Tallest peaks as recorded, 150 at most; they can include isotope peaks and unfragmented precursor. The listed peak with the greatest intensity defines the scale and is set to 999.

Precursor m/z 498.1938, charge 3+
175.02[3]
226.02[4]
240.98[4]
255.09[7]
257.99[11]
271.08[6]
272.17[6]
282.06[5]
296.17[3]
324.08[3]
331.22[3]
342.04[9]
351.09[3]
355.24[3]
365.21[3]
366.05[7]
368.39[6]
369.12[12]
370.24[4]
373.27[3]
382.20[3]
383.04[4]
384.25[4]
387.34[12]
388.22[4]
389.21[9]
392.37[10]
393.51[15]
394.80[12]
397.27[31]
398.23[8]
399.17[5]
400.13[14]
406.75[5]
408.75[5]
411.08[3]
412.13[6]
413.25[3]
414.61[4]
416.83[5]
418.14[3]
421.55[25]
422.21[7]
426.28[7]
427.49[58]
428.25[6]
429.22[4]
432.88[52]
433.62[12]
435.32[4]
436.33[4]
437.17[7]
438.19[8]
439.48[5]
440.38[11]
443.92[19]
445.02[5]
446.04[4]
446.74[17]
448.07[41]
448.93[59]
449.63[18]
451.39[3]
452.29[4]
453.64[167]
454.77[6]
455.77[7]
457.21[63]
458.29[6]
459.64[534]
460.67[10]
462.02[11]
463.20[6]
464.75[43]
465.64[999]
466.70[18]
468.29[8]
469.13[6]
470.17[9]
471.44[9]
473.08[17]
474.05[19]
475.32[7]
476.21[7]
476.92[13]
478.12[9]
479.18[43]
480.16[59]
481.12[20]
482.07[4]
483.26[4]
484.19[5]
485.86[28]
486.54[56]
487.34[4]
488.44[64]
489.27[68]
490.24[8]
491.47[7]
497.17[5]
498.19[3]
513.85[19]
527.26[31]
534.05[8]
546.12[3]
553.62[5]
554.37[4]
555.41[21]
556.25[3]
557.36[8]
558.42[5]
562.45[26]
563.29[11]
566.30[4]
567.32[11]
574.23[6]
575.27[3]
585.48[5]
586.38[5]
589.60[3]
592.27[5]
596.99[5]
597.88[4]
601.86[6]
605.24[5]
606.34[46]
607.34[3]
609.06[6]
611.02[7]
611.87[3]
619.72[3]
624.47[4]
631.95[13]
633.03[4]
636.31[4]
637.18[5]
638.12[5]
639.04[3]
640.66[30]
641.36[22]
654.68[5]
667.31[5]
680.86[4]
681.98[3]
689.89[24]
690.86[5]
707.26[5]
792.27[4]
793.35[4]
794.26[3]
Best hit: GGS(+79.97)SAS(+79.97)LHNSLM(+15.99)R - leaning, 70% / GGS(+79.97)SASLHNS(+79.97)LM(+15.99)R - doubtful, 15% / GGSS(+79.97)AS(+79.97)LHNSLM(+15.99)R - doubtful, 10%
Species: Mus musculus
Precursor neutral mass: 1491.560 Da
What each peak is, assuming the first:
prec-H3PO4 3+	465.64
y(8) 2+	527.26
y(10) 2+	606.34
y(11) 2+	689.89

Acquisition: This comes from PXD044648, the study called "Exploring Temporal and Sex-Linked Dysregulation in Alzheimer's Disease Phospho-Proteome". The sample is from Mus musculus. Conditions of this sample: material: hippocampus; time: 9 months of age; extract: TiO2-enriched phosphopeptides. Peptides were produced with trypsin as the protease. Instrument and fragmentation method: LTQ Orbitrap Elite, CID. MS2 resolution: low (0.5 m/z tolerance).